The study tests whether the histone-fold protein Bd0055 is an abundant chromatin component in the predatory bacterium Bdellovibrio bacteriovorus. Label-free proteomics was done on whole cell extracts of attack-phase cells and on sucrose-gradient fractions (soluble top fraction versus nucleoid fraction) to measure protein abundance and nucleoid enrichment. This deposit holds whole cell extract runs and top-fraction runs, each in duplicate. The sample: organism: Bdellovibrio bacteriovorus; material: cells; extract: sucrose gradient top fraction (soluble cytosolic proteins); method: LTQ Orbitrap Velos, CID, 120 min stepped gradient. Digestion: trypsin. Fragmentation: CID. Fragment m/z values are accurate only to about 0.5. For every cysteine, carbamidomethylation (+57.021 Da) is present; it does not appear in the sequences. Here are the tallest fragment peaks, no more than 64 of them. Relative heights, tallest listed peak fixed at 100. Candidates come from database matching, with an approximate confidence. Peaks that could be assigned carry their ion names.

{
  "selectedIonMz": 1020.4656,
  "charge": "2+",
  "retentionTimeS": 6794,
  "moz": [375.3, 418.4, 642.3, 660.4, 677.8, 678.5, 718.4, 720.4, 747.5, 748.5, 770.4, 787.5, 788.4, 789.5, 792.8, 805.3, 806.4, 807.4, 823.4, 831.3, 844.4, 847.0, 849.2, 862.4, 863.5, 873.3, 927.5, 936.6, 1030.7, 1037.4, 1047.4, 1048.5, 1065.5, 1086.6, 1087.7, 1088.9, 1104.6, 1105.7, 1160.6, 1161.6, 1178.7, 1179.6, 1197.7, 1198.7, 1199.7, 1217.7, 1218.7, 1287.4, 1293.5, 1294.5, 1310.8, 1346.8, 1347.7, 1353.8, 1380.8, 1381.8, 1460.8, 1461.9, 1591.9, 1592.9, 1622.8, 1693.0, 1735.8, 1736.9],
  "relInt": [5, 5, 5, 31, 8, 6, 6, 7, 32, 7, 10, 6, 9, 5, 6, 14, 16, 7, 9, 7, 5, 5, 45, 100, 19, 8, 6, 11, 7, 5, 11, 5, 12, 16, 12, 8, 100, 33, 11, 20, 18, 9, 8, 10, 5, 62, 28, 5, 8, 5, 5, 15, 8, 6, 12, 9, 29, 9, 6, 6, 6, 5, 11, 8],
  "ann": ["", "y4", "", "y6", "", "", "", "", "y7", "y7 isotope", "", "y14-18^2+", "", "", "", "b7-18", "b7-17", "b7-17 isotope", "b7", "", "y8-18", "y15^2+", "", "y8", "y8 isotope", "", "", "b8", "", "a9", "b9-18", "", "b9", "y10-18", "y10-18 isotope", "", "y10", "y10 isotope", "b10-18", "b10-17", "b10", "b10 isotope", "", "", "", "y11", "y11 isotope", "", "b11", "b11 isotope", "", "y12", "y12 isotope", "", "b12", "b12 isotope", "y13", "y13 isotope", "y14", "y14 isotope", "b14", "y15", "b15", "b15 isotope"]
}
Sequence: SEMTMNEIEIDSNQLSAK, probability 0.99
Modified residues: none
Molecular formula: C82H138N22O34S2
Theoretical neutral mass: 2038.9187 Da
Cleavages seen: 12 of 17
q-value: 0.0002
Protein: ABC transporter permease (B9G79_08205, A0A1Z3N7X8)
Species: Bdellovibrio bacteriovorus
Order not shown by the fragments: S1-M3, N13-Q14, S16-K18